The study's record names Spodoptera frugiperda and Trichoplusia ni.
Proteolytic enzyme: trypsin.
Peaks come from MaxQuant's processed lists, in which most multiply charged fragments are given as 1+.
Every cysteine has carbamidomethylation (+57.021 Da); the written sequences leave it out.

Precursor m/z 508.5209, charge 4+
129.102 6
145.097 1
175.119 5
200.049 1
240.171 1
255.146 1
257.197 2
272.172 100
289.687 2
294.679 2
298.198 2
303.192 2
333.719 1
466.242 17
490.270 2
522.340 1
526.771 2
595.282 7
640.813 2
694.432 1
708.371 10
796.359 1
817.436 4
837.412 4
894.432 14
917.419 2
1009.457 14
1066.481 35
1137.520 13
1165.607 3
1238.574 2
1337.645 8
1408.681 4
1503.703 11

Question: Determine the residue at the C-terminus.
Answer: Arginine (R).

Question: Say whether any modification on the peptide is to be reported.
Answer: Yes, this peptide has deamidation on N9.

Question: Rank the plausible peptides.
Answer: KKPPATAGN(deam)GEIEPPRDPR, probability 95%

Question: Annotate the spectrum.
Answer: 272.17 [y2] | 466.24 [int PPRD] | 1337.65 [y12] | 129.10 [b2++] | 175.12 [y1] | 1408.68 [y13] | 640.81 [y11++] | 490.27 [y8++] | 303.19 [b6-H2O++] | 257.20 [b2] | 526.77 [b11++] | 255.15 [y2-NH3] | 522.34 [b5] | 240.17 [b2-NH3] | 694.43 [b7]

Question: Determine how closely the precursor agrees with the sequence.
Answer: The theoretical value, m/z 508.5209, yields a relative error of 0.0 ppm.

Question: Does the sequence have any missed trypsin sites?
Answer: 2 found, after K1 and R16.

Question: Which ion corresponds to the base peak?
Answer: m/z 272.172 is y2: the last 2 residues (PR), charge 1+.

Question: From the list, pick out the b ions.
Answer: b2, b5, b7 and b11.